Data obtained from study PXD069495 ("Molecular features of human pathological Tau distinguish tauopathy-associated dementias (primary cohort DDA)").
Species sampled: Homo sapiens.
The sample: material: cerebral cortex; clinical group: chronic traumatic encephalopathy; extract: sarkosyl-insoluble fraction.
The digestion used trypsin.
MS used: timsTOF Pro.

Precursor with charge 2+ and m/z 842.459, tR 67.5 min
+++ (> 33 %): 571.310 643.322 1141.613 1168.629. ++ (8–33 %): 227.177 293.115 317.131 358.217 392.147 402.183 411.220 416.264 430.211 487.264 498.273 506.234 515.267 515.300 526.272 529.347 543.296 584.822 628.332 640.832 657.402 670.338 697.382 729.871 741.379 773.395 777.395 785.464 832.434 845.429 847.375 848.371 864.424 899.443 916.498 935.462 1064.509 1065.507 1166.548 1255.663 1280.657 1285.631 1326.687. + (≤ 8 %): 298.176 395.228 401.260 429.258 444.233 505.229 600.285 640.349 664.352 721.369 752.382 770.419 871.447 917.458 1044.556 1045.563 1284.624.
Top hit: LIMANPQMQQLIQR - almost certain, 99%
Theoretical neutral mass: 1682.8960 Da
Bond coverage: 10 of 13
Peak assignments: y9 (1141.613); y9^2 (571.310); b5 (543.296); y6 (785.464); internal-IMAN (430.211); y7 (916.498); y10 (1255.663); y5 (657.402); y10^2 (628.332); y3 (416.264); b3 (358.217); b2 (227.177); y11 (1326.687); a5 (515.300); b5-NH3 (526.272); b8 (899.443); y4 (529.347); y13-NH3^2 (777.395); b4 (429.258); a4 (401.260); b6 (640.349); y8 13C (1045.563); a8 (871.447); y8 (1044.556)